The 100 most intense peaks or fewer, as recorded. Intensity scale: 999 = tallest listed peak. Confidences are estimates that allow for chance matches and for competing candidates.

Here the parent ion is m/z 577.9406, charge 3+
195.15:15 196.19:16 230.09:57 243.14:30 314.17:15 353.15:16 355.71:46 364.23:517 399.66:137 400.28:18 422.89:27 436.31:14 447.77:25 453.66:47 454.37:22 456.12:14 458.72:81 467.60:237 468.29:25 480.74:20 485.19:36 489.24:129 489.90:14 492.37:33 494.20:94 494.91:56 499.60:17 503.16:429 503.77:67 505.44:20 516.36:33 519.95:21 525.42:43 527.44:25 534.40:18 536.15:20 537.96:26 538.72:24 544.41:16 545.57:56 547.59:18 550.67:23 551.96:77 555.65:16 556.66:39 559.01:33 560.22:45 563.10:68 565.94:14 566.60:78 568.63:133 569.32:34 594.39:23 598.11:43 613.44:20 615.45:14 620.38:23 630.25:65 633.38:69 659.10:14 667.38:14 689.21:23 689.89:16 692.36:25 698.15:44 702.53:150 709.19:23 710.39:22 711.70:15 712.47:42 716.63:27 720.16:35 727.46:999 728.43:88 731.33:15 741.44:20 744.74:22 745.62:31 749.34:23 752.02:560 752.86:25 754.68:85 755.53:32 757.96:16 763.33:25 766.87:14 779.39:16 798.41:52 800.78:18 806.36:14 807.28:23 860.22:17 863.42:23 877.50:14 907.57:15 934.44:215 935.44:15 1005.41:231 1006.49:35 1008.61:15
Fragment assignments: 516.36 -> y4; 630.25 -> y5; 727.46 -> y6; 364.23 -> y6^2; 798.41 -> y7; 399.66 -> y7^2; 492.37 -> y10^2; 243.14 -> b2; 620.38 -> b5; 749.34 -> b6; 863.42 -> b8; 934.44 -> b9; 467.60 -> b9^2; 1005.41 -> b10; 503.16 -> b10^2; 458.72 -> b9-18^2; 494.20 -> b10-18^2; 728.43 -> y6 M+1; 935.44 -> b9 M+1; 1006.49 -> b10 M+1
Best candidate: [Carbamidomethyl]-GKFDDEGGAAPNNNLR
Certainty: 50%
Close rivals: GK[Carbamidomethyl]FDDEGGAAPNNNLR [15%]; something unlisted [35%]
The fragments leave the site open.
Measured neutral mass: 1730.800 Da

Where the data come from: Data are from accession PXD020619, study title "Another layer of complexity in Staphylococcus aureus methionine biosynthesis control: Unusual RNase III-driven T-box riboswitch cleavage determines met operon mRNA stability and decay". This one is from Staphylococcus aureus subsp. aureus str. Newman. The sample: strain: Newman; material: cells; medium: chemically defined medium without methionine; treatment: methionine addition after methionine deprivation; dose: 10 mM methionine; time: 60 min after methionine addition; method: Orbitrap Elite, label-free. Proteolysis was carried out with trypsin. Dissociation method: CID. MS2 resolution: low (0.5 m/z tolerance).